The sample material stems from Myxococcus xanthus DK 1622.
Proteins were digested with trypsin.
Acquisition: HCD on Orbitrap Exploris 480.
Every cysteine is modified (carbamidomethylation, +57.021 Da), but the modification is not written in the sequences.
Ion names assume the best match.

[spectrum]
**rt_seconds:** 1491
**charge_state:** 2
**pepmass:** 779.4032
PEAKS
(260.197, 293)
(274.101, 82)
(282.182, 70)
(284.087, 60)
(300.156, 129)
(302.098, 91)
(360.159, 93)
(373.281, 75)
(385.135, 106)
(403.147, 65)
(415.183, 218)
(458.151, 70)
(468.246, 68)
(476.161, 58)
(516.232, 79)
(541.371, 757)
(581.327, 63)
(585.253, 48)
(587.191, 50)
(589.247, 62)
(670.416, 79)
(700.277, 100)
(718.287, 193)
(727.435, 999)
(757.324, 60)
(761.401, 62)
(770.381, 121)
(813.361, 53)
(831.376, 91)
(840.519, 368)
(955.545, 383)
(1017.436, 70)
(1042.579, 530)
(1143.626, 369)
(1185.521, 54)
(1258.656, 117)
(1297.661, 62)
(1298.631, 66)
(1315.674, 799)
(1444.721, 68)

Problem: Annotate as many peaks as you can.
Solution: 260.197 [y_2 +LK]; 373.281 [y_3 +I]; 541.371 [y_5 +PA]; 670.416 [y_6 +E]; 727.435 [y_7 +G]; 840.519 [y_8 +I]; 955.545 [y_9 +D]; 1042.579 [y_10 +S]; 1143.626 [y_11 +T]; 1258.656 [y_12 +D]; 1315.674 [y_13 +G]; 1444.721 [y_14 +E]; 300.156 [b_3 +LEG]; 415.183 [b_4 +D]; 516.232 [b_5 +T]; 718.287 [b_7 +SD]; 831.376 [b_8 +I]; 1017.436 [b_10 +GE]; 1185.521 [b_12 +PA]; 1297.661 [y_13-H2O]; 585.253 [b_6-H2O]; 700.277 [b_7-H2O]; 813.361 [b_8-H2O]; 274.101 [GDT internal]; 282.182 [PAI internal]; 284.087 [EGD-H2O internal]; 302.098 [EGD internal]; 403.147 [EGDT internal]

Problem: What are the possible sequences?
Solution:
1. LEGDTSDIGEPAILK - 99%

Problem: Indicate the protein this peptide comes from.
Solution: Elongation factor Tu 2 (tuf2, Q1D776), residues 179 to 193; it is shared, with other genes numbering 1.